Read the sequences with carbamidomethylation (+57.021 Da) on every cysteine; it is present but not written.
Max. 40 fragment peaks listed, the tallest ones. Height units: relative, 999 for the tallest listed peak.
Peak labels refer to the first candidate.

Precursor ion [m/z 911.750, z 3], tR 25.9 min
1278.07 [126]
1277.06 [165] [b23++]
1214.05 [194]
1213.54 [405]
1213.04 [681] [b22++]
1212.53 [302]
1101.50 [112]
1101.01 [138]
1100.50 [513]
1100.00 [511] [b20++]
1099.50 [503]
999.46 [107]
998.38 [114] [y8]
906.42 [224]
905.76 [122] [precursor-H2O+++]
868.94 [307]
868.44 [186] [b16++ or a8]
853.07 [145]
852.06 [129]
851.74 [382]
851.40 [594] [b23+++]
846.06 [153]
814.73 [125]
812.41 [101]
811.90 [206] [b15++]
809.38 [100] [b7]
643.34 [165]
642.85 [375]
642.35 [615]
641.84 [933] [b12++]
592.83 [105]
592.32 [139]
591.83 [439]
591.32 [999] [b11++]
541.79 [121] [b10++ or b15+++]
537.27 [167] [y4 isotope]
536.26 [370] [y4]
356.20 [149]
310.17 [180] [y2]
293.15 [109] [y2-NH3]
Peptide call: HKPLGFESGEVTPDQITCSNPEQY [90%]
Modified residues: only the fixed ones
Molecular formula: C118H177N31O42S
Calculated monoisotopic mass: 2732.2388 Da
From protein: Retinoschisin (RS1, O15537)
Position in protein: 66-89
Protein's organism: Homo sapiens
Residues the ladder does not order: H1-E7, S8-V11, P13-Q15, T17-N20, P21-E22

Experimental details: The sample was prepared from Homo sapiens. Sample conditions: material: neural retina; clinical group: healthy (no visual impairment). Cleaved with chymotrypsin. Instrument | timsTOF Pro 2. Fragment m/z values are accurate only to about 0.5.